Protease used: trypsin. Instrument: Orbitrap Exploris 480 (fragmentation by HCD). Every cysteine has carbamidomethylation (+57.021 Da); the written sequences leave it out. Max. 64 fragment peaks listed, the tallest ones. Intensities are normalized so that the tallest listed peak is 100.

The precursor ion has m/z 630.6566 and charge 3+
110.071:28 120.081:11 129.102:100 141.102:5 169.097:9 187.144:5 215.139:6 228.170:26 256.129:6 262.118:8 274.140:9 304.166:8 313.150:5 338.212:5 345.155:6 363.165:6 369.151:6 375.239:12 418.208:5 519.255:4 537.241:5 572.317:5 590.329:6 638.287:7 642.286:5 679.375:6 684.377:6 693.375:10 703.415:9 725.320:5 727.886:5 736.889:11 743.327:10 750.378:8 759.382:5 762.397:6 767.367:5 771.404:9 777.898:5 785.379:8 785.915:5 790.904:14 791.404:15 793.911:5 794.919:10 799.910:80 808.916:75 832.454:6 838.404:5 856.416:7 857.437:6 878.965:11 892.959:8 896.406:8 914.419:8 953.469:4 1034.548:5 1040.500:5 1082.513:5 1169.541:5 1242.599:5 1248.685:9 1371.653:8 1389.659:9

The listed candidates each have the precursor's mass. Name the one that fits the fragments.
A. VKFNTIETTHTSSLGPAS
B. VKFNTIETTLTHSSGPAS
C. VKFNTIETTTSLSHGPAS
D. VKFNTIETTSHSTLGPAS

Final answer: B, VKFNTIETTLTHSSGPAS. Matches among the b and y ions: 11 for A, 16 for B, 11 for C and 11 for D.

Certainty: 0.99
Explained peaks:
immonium H: 110.07
immonium F: 120.08
int. PA-CO: 141.10
int. PA: 169.10
int. TI-CO: 187.14
int. TI: 215.14
b2: 228.17
y3-H2O: 256.13
int. FN: 262.12
y3: 274.14
y4-H2O: 313.15
y8-H2O^2: 363.17
int. HSSG: 369.15
b3: 375.24
b5-H2O: 572.32
b5: 590.33
y7: 642.29
b12-H2O^2: 684.38
b12^2: 693.38
b6: 703.42
y8-H2O: 725.32
b13-H2O^2: 727.89
b13^2: 736.89
y8: 743.33
b14-H2O^2: 771.40
b15-H2O^2: 799.91
b15^2: 808.92
b7: 832.45
y9-H2O: 838.40
y9: 856.42
b16^2: 857.44
b17^2: 892.96
b9: 1034.55
y11-H2O: 1040.50
y12-H2O: 1169.54
b11: 1248.69